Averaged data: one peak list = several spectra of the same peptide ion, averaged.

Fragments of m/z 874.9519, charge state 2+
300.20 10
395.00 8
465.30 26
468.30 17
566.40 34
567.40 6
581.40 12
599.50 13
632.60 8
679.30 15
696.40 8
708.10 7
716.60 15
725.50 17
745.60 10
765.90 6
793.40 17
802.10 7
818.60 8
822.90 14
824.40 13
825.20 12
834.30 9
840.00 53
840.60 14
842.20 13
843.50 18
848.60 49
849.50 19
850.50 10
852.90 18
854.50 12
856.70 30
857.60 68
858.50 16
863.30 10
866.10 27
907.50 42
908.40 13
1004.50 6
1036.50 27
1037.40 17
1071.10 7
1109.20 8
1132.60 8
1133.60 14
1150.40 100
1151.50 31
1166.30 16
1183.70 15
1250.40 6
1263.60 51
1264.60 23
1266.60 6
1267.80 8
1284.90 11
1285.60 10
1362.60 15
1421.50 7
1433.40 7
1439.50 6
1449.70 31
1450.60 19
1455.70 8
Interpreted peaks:
465.30	y4
566.40	y5 +T
679.30	y6 +L
793.40	y7 +N
907.50	y8 +N
1036.50	y9 +E
1150.40	y10 +N
1263.60	y11 +I
632.60	y11++
1362.60	y12 +V
1449.70	y13 +S
725.50	y13++
818.60	y14++ +W
300.20	b2 +LW
1183.70	b10
1455.70	b13 +TGN
1132.60	y10-H2O
1133.60	y10-NH3
468.30	b4-H2O
581.40	b5-H2O
696.40	b6-NH3
824.40	b7-H2O
1266.60	b11-H2O
866.10	p-H2O++
567.40	y5 M+1
908.40	y8 M+1
1037.40	y9 M+1
1151.50	y10 M+1
1264.60	y11 M+1
1450.60	y13 M+1
Candidates:
1. LWSVINENNLTGNFK	99%
Modifications: none; Calculated monoisotopic mass: 1747.8893 Da; Share of listed intensity explained: 55%; Protein: ATP-dependent RNA helicase mak5 (mak5, O74393); Location: 253-267; Species: Schizosaccharomyces pombe

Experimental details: The sample is from Schizosaccharomyces pombe. Fragmentation: CID. The fragment scans are low resolution (about ±0.5 m/z).